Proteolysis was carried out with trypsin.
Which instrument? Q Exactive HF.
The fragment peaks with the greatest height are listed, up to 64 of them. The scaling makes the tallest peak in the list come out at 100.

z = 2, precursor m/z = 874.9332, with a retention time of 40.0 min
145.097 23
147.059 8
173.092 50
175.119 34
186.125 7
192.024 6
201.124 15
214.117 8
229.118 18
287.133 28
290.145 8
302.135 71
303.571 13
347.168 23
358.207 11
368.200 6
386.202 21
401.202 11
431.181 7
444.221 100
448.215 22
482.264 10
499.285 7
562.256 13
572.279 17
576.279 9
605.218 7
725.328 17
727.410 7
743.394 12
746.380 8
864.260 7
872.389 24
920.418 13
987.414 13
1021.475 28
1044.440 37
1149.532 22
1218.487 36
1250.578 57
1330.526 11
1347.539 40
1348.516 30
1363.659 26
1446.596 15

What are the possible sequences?
TANVLTQTC(pam)GLQTGDR
Estimated probability: 99%

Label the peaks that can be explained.
a2 at 145.097, b2 at 173.092, y1 at 175.119, int NV-CO at 186.125, int NV at 214.117, b3 at 287.133, y2 at 290.145, y3 at 347.168, a4 at 358.207, b4 at 386.202, y4-NH3 at 431.181, y4 at 448.215, b5-NH3 at 482.264, b5 at 499.285, y5 at 576.279, y7 at 746.380, y8 at 920.418, y9 at 1021.475, y10 at 1149.532, y11 at 1250.578, y12 at 1363.659